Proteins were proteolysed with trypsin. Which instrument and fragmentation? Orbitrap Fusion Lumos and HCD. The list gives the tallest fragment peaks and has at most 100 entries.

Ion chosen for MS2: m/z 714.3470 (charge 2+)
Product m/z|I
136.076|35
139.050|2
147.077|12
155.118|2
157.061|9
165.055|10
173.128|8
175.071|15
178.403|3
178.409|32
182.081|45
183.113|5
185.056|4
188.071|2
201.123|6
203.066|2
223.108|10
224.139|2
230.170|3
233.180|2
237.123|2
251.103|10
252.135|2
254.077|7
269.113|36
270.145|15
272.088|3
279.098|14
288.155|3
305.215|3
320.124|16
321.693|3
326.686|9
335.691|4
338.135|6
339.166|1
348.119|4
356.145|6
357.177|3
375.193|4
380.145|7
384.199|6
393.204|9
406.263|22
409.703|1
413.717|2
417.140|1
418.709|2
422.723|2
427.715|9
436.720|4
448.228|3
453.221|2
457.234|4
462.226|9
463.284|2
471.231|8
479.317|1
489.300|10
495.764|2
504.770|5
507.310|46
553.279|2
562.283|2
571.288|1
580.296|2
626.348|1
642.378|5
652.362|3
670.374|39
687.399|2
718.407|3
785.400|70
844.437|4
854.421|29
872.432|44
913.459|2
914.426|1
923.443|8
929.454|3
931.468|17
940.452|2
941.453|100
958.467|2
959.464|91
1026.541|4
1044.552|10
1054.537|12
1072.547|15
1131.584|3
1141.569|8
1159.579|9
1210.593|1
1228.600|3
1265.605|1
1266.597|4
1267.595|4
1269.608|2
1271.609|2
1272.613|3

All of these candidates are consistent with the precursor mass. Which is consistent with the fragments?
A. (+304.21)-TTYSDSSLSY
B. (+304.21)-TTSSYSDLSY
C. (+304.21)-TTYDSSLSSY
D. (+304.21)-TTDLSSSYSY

Option: C; peptide: (+304.21)-TTYDSSLSSY. Number of matched b and y ions: 8 for A, 7 for B, 11 for C and 5 for D.

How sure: confident
Ions assigned:
| m/z | ion |
|---|---|
| 182.08 | y1 |
| 269.11 | y2 |
| 356.15 | y3 |
| 406.26 | b1 |
| 507.31 | b2 |
| 670.37 | b3 |
| 785.40 | b4 |
| 872.43 | b5 |
| 959.46 | b6 |
| 1072.55 | b7 |
| 1159.58 | b8 |
| 251.10 | y2-H2O |
| 338.14 | y3-H2O |
| 489.30 | b2-H2O |
| 652.36 | b3-H2O |
| 854.42 | b5-H2O |
| 941.45 | b6-H2O |
| 1054.54 | b7-H2O |
| 1141.57 | b8-H2O |
| 1228.60 | b9-H2O |
| 479.32 | a2 |
| 642.38 | a3 |
| 844.44 | a5 |
| 931.47 | a6 |
| 1044.55 | a7 |
| 1131.58 | a8 |
| 147.08 | internal SS-CO |
| 157.06 | internal SS-H2O |
| 173.13 | internal SL-CO |
| 175.07 | internal SS |
| 183.11 | internal SL-H2O |
| 185.06 | internal DS-H2O |
| 201.12 | internal SL |
| 203.07 | internal DS |
| 270.15 | internal SSL-H2O |
| 279.10 | internal YD |
| 288.16 | internal SSL |
| 380.15 | internal TYD |
| 136.08 | immonium Y |
| 305.22 | tag ion |